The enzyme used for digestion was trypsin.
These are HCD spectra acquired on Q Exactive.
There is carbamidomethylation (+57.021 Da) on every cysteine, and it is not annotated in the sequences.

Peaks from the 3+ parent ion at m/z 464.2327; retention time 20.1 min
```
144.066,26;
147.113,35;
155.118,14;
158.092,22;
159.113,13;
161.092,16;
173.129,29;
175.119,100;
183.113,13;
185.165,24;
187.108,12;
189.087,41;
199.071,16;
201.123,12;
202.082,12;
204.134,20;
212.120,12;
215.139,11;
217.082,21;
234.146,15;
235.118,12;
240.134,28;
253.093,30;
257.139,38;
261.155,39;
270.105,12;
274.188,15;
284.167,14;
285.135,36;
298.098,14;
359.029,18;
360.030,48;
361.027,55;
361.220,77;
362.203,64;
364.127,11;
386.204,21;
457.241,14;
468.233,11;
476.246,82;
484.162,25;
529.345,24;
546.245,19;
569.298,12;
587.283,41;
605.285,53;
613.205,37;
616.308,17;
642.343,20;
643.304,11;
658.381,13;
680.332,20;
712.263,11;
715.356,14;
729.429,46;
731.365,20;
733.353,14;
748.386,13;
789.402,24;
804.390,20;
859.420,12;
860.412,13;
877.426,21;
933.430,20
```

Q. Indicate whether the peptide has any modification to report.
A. No reportable modification.

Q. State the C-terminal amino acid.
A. Arginine (R).

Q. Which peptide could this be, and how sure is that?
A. DTIKEAGAEDSVR
Confidence: firm
Other candidates: none

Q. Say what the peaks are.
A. 175.119 (y1), 274.188 (y2), 361.220 (y3), 476.246 (y4), 605.285 (y5), 733.353 (y7), 804.390 (y8), 933.430 (y9), 217.082 (b2), 715.356 (b7), 158.092 (y1-17), 587.283 (y5-18), 199.071 (b2-18), 569.298 (b5-18), 189.087 (a2), 386.204 (int KEAG)

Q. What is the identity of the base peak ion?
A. m/z 175.119 is due to y1, that is, the last residue (R), charge 1+.